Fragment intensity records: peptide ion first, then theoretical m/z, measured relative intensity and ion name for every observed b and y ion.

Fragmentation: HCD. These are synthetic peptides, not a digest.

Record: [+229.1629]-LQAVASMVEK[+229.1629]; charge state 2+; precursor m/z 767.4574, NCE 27
343.254 859 b1
376.276 999 y1
471.313 649 b2
505.318 320 y2
542.350 490 b3
604.387 330 y3
641.418 719 b4
712.456 629 b5
799.488 280 b6
822.459 509 y5
893.496 859 y6
930.528 180 b7
992.565 320 y7
1029.596 180 b8
1063.602 290 y8
1158.639 400 b9
1191.661 519 y9

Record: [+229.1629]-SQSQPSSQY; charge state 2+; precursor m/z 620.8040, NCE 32
182.081 50 y1
310.140 50 y2
317.202 20 b1
397.172 20 y3
445.261 80 b2
532.293 140 b3
581.257 120 y5
660.351 999 b4
757.404 20 b5
844.436 180 b6
931.468 130 b7
1059.527 30 b8

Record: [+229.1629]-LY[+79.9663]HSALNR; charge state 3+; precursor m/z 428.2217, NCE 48
175.119 639 y1
289.162 150 y2
343.254 999 b1
362.175 170 b3 2+
402.246 200 y3
405.691 90 b4 2+
473.283 220 y4
560.315 330 y5
586.284 330 b2
697.374 30 y6

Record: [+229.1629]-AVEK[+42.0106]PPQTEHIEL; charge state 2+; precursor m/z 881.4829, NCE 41
301.207 300 b1
400.276 250 b2
511.287 40 y4
529.318 440 b3
561.821 30 b8 2+
694.872 20 b10 2+
699.424 999 b4
796.477 70 b5
1021.588 30 b7
1063.542 10 y9
1122.636 10 b8
1251.678 50 b9

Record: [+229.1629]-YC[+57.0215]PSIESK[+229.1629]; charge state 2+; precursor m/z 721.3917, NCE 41
376.276 380 y1
393.234 999 b1
445.263 10 y6 2+
463.308 739 y2
525.279 749 y7 2+
553.264 919 b2
592.350 529 y3
650.317 20 b3
705.434 260 y4
737.349 340 b4
792.466 240 y5
850.433 190 b5
889.519 959 y6
979.476 250 b6
1049.550 360 y7
1066.508 60 b7

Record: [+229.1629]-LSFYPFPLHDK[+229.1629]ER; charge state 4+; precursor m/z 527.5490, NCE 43
175.119 160 y1
304.162 10 y2
305.173 20 y5 3+
331.213 170 y3 2+
343.254 240 b1
375.219 30 y7 3+
388.727 50 y4 2+
430.286 699 b2
457.256 220 y5 2+
513.798 130 y6 2+
562.325 999 y7 2+
577.355 879 b3
635.859 130 y8 2+
661.419 70 y3
684.385 130 y9 2+
740.418 370 b4
776.446 40 y4
913.505 50 y5
1026.589 20 y6
1123.642 50 y7

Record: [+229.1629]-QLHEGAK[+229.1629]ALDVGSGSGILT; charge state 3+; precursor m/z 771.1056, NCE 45
120.066 90 y1
233.150 130 y2
304.690 320 b3 2+
358.229 999 b1
369.211 230 b4 2+
397.722 220 b5 2+
433.240 120 b6 2+
471.313 809 b2
608.372 310 b3
611.869 280 b7 2+
647.388 190 b8 2+
703.930 80 b9 2+
737.414 160 b4
761.443 599 b10 2+
794.436 80 b5
810.977 30 b11 2+
839.488 40 b12 2+
865.473 90 b6
911.515 20 b14 2+
1293.768 20 b8

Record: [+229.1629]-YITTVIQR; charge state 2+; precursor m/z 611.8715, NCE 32
175.119 819 y1
303.178 80 y2
393.234 659 b1
416.262 90 y3
506.318 330 b2
515.330 60 y4
607.365 260 b3
616.378 170 y5
708.413 689 b4
717.425 470 y6
807.481 999 b5
830.509 619 y7
920.565 539 b6
1048.624 250 b7

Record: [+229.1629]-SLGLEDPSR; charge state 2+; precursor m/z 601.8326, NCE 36
175.119 120 y1
317.202 70 b1
359.204 999 y3
430.286 50 b2
474.231 30 y4
487.308 60 b3
600.392 70 b4
729.434 90 b5
773.379 20 y7
844.461 639 b6
886.463 20 y8
1028.546 10 b8

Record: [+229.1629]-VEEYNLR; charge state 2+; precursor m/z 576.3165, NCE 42
175.119 999 y1
288.203 140 y2
329.239 290 b1
402.246 40 y3
458.281 290 b2
565.309 180 y4
587.324 480 b3
694.352 100 y5
750.387 180 b4
823.394 90 y6
864.430 170 b5

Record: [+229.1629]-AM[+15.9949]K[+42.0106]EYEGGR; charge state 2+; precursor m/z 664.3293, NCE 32
175.119 280 y1
232.140 40 y2
289.162 999 y3
301.207 350 b1
374.199 80 b4 2+
418.204 70 y4
448.243 90 b2
455.731 20 b5 2+
520.252 20 b6 2+
581.268 410 y5
618.348 90 b3
710.310 80 y6
747.391 220 b4
880.416 90 y7
910.454 90 b5
1027.451 40 y8
1039.497 210 b6
1096.518 20 b7
1153.540 60 b8

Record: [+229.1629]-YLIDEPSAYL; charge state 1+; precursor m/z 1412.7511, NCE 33
295.165 10 y2
393.234 380 b1
506.318 500 b2
550.287 70 y5
619.402 290 b3
734.429 999 b4
863.471 619 b5
960.524 40 b6
1047.556 100 b7
1118.593 120 b8
1281.656 70 b9

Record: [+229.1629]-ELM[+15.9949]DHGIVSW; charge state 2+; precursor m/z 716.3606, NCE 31
205.097 50 y1
292.129 100 y2
359.213 20 b1
391.198 10 y3
436.213 240 b5 2+
464.723 999 b6 2+
472.297 20 b2
521.265 529 b7 2+
570.800 260 b8 2+
614.316 70 b9 2+
619.332 20 b3
698.362 20 y6
734.359 90 b4
871.418 60 b5
928.440 40 b6
1041.524 40 b7
1140.592 10 b8